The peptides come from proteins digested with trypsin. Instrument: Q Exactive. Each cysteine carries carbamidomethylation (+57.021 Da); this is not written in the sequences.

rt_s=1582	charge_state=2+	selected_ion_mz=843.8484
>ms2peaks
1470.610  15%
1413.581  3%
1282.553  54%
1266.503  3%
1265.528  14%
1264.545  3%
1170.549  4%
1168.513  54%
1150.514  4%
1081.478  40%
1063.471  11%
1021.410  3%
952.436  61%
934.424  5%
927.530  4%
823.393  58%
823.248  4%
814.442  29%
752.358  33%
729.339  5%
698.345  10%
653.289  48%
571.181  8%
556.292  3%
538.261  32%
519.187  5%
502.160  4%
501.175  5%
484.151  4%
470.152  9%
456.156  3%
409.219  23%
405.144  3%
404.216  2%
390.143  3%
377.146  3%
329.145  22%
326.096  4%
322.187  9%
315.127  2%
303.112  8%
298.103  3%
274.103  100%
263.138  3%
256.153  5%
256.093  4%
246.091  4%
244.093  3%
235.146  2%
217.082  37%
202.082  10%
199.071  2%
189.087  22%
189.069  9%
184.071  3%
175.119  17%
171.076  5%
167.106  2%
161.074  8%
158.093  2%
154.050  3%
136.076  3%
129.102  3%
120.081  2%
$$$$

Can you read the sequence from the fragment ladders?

Precursor record: m/z 843.8484 | charge 2+ | neutral mass 1685.682 Da.

The y series goes from the C-terminus, and its starting value is water plus a proton (19.018):
y1 175.119: +156.101 = R
y2 322.187: +147.068 = F
y3 409.219: +87.032 = S
y4 538.261: +129.042 = E
y5 653.289: +115.028 = D
y6 752.358: +99.069 = V
y7 823.393: +71.035 = A
y8 952.436: +129.043 = E
y9 1081.478: +129.042 = E
y10 1168.513: +87.035 = S
y11 1282.553: +114.040 = N
y13 1470.610: +188.057 = perhaps G + M (order unknown)
Last y -> MH+ (whole peptide): 216.08 = perhaps D + T, or E + S (order unknown)

Reading the b ions from the N-terminus, with a proton (1.007) as the start:
b2 217.082: +216.075 = perhaps D + T, or E + S (order unknown)
b3 274.103: +57.021 = G
b4 405.144: +131.041 = M
b5 519.187: +114.043 = N

From these steps alone: [216.075 Da]GMNSEEAVDESFR.

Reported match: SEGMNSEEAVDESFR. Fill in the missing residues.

SE weighs 216.075, for the gap of 216.075.
The whole peptide comes to 1685.684 Da, against 1685.682 measured.

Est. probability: 99%
Identified fragments:
175.119 y1
322.187 y2
409.219 y3
538.261 y4
653.289 y5
752.358 y6
823.393 y7
952.436 y8
1081.478 y9
1168.513 y10
1282.553 y11
1470.610 y13
217.082 b2
274.103 b3
405.144 b4
519.187 b5
158.093 y1-NH3
934.424 y8-H2O
1063.471 y9-H2O
1264.545 y11-H2O
1265.528 y11-NH3
199.071 b2-H2O
256.093 b3-H2O
501.175 b5-H2O
502.160 b5-NH3
189.087 a2
377.146 a4
161.074 int GM-CO
184.071 int NS-H2O
189.069 int GM
202.082 int NS
246.091 int MN
303.112 int GMN
390.143 int GMNS
120.081 immonium F